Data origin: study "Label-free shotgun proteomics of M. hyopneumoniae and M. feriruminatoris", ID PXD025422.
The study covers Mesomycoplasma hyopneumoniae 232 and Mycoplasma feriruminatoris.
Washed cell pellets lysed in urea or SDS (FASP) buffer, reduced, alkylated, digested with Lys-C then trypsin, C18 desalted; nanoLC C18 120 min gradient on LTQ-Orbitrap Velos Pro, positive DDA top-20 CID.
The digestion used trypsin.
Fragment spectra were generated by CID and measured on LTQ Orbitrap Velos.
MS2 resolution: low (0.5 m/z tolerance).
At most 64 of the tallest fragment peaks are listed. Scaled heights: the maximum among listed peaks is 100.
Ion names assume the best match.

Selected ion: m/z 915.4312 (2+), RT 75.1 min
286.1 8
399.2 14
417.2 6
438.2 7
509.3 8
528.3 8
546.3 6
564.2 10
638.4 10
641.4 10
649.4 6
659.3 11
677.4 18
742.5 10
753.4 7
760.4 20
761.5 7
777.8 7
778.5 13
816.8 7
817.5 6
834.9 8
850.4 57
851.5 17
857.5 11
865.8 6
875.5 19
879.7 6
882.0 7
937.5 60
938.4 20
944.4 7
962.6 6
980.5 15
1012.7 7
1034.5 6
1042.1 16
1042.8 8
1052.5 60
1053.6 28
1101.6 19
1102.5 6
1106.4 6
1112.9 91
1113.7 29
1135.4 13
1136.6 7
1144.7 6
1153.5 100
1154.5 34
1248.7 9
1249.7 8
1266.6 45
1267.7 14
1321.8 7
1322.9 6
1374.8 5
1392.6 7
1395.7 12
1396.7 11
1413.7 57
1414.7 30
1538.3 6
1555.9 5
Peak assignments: 1153.5 y10+ | 937.5 y8+ | 1052.5 y9+ | 850.4 y7+ | 1413.7 y12+ | 1266.6 y11+ | 1154.5 y10+ isotope | 1414.7 y12+ isotope | 1053.6 y9+ isotope | 938.4 y8+ isotope | 760.4 b7-H2O+ | 875.5 b8-H2O+ | 677.4 b6+ | 851.5 y7+ isotope | 980.5 b9+ | 1267.7 y11+ isotope | 399.2 b4-H2O+ | 1135.4 y10-H2O+ | 778.5 b7+ | 1395.7 y12-H2O+ | 1396.7 y12-H2O+ isotope | 659.3 b6-H2O+ | 564.2 b5+ | 638.4 y5+ | 1248.7 y11-H2O+ | 286.1 b3-H2O+ | 1249.7 y11-H2O+ isotope | 509.3 y4+ | 753.4 y6+ | 1392.6 b13+ | 1321.8 b12+ | 438.2 y3+ | 962.6 b9-H2O+ | 1034.5 y9-H2O+ | 417.2 b4+ | 546.3 b5-H2O+ | 649.4 a6+ | 1322.9 b12+ isotope | 1374.8 b13-H2O+ | 1555.9 b14+
Putative IDs: {"N(deam)STIFLTDSPDEAYQK": "98%"}
Molecular formula: C80H120N18O31; Matched intensity: 73%; Cleavages seen: 11 of 15; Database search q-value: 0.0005; Protein: Tryptophan--tRNA ligase (trpS, Q5ZZU8); Neutral mass: 1828.848 Da